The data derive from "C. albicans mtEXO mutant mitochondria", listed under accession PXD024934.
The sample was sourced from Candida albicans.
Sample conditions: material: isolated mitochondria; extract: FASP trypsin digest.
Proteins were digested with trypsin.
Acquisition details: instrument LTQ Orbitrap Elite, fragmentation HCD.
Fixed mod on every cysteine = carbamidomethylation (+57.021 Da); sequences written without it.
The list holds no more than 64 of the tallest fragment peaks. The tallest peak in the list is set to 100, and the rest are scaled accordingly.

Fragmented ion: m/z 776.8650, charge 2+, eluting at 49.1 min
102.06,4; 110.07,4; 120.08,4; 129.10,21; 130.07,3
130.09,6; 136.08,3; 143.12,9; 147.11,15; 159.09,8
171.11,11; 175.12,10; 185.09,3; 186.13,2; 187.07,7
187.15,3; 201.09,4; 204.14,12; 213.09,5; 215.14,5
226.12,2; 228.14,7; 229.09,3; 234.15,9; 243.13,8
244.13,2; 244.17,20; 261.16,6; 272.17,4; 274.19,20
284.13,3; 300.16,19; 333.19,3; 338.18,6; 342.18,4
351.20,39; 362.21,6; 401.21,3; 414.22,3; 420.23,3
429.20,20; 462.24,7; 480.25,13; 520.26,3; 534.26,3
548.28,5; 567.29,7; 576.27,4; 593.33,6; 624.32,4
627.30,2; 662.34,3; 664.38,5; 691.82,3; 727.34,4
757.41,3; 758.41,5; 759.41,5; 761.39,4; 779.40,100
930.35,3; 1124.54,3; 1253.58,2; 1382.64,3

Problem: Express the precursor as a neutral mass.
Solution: With 1.00728 as the proton mass, (m/z − 1.00728) × 2 = 1551.715 Da.

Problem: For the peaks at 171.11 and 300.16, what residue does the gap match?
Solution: Spacing 129.05 -> glutamate (E), residue mass 129.04.

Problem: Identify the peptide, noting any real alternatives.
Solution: VAEEEENKGFWSK, probability 90%

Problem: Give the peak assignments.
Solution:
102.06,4 immonium E; 110.07,4 ?; 120.08,4 immonium F; 129.10,21 y1-18; 130.07,3 ?
130.09,6 y1-17; 136.08,3 ?; 143.12,9 a2; 147.11,15 y1; 159.09,8 immonium W
171.11,11 b2; 175.12,10 ?; 185.09,3 ?; 186.13,2 ?; 187.07,7 ?
187.15,3 ?; 201.09,4 ?; 204.14,12 ?; 213.09,5 ?; 215.14,5 ?
226.12,2 ?; 228.14,7 ?; 229.09,3 ?; 234.15,9 y2; 243.13,8 ?
244.13,2 ?; 244.17,20 ?; 261.16,6 ?; 272.17,4 ?; 274.19,20 ?
284.13,3 ?; 300.16,19 b3; 333.19,3 internal-KGF; 338.18,6 ?; 342.18,4 ?
351.20,39 ?; 362.21,6 ?; 401.21,3 a4; 414.22,3 ?; 420.23,3 y3
429.20,20 b4; 462.24,7 ?; 480.25,13 ?; 520.26,3 ?; 534.26,3 ?
548.28,5 ?; 567.29,7 y4; 576.27,4 ?; 593.33,6 ?; 624.32,4 y5
627.30,2 y10^2+; 662.34,3 ?; 664.38,5 ?; 691.82,3 y11^2+; 727.34,4 y12^2+
757.41,3 ?; 758.41,5 ?; 759.41,5 ?; 761.39,4 ?; 779.40,100 ?
930.35,3 ?; 1124.54,3 y9; 1253.58,2 y10; 1382.64,3 y11

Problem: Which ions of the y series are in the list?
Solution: y1, y2, y3, y4, y5, y9, y10, y11 and y12.

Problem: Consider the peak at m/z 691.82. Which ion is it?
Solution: Ion y11^2+ is the peak at m/z 691.82: the last 11 residues (EEEENKGFWSK), charge 2+.

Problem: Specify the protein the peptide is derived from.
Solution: non-specific serine/threonine protein kinase (FOB64_000203, A0A8H6C375), residues 475 to 487.

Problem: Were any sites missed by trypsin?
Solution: 1 missed: after K8.